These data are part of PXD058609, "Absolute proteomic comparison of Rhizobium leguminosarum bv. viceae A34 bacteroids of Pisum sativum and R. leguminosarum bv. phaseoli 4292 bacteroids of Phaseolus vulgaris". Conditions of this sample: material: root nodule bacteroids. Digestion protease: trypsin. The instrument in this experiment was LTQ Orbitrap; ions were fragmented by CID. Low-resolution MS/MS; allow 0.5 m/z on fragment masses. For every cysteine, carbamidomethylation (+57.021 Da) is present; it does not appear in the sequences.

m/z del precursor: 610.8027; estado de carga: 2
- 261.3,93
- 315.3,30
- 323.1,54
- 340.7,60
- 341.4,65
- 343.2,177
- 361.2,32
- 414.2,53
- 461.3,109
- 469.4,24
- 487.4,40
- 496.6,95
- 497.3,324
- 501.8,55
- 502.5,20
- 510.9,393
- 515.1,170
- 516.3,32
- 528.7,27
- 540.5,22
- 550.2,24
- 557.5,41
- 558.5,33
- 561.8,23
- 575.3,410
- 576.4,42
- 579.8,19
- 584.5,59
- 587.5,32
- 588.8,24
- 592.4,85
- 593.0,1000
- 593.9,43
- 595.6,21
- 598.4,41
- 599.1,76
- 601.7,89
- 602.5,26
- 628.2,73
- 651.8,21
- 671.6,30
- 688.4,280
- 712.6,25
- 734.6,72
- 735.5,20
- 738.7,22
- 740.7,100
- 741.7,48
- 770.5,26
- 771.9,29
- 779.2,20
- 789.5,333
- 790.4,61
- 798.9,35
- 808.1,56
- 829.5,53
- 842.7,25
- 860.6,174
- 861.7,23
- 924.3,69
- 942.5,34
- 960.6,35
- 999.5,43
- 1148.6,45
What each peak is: 261.3 -> y3, 343.2 -> b3-H2O, 361.2 -> b3, 414.2 -> b4-H2O, 461.3 -> y5, 510.9 -> y10++, 515.1 -> b5-H2O, 575.3 -> y6, 576.4 -> y6 13C, 601.7 -> precursor-H2O++, 688.4 -> y7, 789.5 -> y8, 790.4 -> y8 13C, 860.6 -> y9, 861.7 -> y9 13C, 942.5 -> b9-H2O, 960.6 -> b9, 999.5 -> b10-H2O
Candidate: EACATINSLGGK 99%
Molecular formula: C49H85N15O19S; Monoisotopic mass: 1219.5867 Da; Error: +3.4 ppm; Explained intensity: 45%; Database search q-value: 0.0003; Precursor neutral mass: 1219.591 Da; Stretches of unproven order: E1-A2, S8-L9, G10-K12